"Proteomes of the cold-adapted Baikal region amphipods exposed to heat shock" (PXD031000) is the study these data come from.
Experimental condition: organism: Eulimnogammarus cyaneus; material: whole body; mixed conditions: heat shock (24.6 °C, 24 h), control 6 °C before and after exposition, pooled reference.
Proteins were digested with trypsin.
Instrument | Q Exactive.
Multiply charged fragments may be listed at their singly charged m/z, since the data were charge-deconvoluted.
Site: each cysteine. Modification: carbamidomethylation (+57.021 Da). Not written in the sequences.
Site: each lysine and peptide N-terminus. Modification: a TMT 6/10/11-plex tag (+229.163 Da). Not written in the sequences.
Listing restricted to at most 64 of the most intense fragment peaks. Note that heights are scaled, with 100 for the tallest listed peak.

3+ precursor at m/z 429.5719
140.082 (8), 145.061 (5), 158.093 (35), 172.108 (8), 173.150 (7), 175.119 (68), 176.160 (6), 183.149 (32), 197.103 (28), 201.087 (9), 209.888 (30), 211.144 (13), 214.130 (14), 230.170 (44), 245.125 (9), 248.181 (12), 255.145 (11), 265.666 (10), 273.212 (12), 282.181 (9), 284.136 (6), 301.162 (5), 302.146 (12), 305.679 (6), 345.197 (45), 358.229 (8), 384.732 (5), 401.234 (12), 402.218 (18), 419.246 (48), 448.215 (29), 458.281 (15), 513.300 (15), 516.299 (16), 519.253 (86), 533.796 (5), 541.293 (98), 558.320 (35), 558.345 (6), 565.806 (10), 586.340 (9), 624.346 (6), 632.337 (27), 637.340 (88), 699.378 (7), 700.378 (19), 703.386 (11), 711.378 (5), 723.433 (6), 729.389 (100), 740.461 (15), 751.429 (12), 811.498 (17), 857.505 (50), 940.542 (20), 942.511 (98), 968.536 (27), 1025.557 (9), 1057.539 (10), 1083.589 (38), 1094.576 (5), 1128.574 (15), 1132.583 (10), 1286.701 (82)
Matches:
1) DGRPLAEGSR, probability 99%
Modifications: only the fixed ones; Share of listed intensity explained: 62%; Bonds covered: 9 of 9; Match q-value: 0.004; Observed mass: 1285.694 Da; Residues whose order the peaks leave open: none
Fragment assignments: 175.119 y1 | 448.215 y4 | 519.253 y5 | 632.337 y6 | 729.389 y7 | 942.511 y9 | 345.197 b1 | 402.218 b2 | 558.320 b3 | 384.732 b5^2 | 968.536 b7 | 1025.557 b8 | 158.093 y1-17 | 245.125 y2-17 | 301.162 y3-18 | 302.146 y3-17 | 711.378 y7-18 | 541.293 b3-17 | 751.429 b5-17 | 1094.576 b9-18 | 940.542 a7 | 1286.701 prec | 145.061 internal GS | 183.149 internal PL-28 | 201.087 internal AE | 211.144 internal PL | 214.130 internal GR | 282.181 internal PLA | 230.170 intact tag